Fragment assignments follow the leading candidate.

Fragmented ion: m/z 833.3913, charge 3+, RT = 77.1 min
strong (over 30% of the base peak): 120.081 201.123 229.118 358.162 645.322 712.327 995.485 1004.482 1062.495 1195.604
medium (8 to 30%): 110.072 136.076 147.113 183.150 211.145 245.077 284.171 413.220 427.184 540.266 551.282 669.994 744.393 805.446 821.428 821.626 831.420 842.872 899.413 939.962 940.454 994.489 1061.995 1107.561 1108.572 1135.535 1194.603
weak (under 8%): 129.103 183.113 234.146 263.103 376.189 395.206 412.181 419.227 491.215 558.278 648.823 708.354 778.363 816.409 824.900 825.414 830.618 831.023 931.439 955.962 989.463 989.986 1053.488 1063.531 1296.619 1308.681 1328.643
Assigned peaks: y1 +K 147.113, y2 +H 284.171, y3 +E 413.220, y6 +PSD 712.327, y13++ 778.363, y14++ +E 842.872, y15++ +I 899.413, y16++ +I 955.962, y17++ +P 1004.482, y18++ +D 1061.995, y19++ +F 1135.535, b2 +DL 229.118, b3 +F 376.189, b4 +D 491.215, y1-H2O 129.103, y3-H2O 395.206, y7-NH3++ 412.181, y17-H2O++ 995.485, y18-NH3++ 1053.488, a2 201.123, int. PI-CO 183.150, int. PI 211.145, int. DE 245.077, int. FD 263.103, imm H 110.072, imm F 120.081, imm Y 136.076, y18++ iso1 1062.495
Call: DLFDPIIEERH(ox)GGYQPSDEHK
Estimated confidence: favoured, 65%
Measured neutral mass: 2497.152 Da

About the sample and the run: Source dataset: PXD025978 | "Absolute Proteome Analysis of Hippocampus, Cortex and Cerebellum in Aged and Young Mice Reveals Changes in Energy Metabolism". Species: Mus musculus. Sample conditions: strain: C57BL/10J; extract: SDS lysate, MED FASP LysC and trypsin digest. Enzyme used for proteolysis: trypsin. The peptide ions were fragmented by HCD; the mass spectrometer was Q Exactive HF.